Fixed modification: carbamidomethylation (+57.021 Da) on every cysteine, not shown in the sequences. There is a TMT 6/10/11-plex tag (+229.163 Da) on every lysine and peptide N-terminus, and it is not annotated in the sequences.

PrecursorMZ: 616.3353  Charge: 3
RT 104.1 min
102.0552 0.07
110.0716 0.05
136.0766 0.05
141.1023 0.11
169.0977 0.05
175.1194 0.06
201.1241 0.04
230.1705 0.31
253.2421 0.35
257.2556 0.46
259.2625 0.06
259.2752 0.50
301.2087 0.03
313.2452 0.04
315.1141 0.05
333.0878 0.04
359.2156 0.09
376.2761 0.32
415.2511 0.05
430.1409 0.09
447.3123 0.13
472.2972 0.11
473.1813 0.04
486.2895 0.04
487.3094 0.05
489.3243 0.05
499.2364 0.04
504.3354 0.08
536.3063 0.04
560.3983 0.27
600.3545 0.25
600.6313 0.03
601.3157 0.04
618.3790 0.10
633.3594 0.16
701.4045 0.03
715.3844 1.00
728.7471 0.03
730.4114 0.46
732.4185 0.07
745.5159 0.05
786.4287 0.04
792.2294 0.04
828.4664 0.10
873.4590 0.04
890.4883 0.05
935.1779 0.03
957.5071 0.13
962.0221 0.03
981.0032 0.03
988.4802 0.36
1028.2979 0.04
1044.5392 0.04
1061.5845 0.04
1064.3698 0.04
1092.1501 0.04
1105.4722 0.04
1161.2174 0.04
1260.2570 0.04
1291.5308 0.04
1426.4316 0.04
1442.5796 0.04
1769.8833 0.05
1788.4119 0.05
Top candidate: ELQDLESANNQK 99%
Chemical formula: C72[13C]8H133N19[15N]2O28; Calculated mass: 1845.9838 Da; Explained intensity: 39%; Order not fixed by the main ion series: none
Ion assignments: imm E 102.0552; whole tag 230.1705; b1 359.2156; y1 376.2761; b2 472.2972; y2-NH3 487.3094; y2 504.3354; b3 600.3545; y3 618.3790; b4 715.3844; y4 732.4185; y5-NH3 786.4287; b5 828.4664; y6-NH3 873.4590; y6 890.4883; b6 957.5071; b7 1044.5392

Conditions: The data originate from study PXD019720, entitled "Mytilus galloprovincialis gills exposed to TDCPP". The sample originates from Mytilus galloprovincialis. Recorded for this sample: run type: fraction series; material: gills; mixed conditions: control, solvent control (acetone) and TDCPP 10 µg/L at 7 and 28 days; extract: high pH reversed-phase peptide fraction; fraction: fraction 3. The peptides result from digestion with trypsin. Instrument of acquisition: LTQ Orbitrap Elite.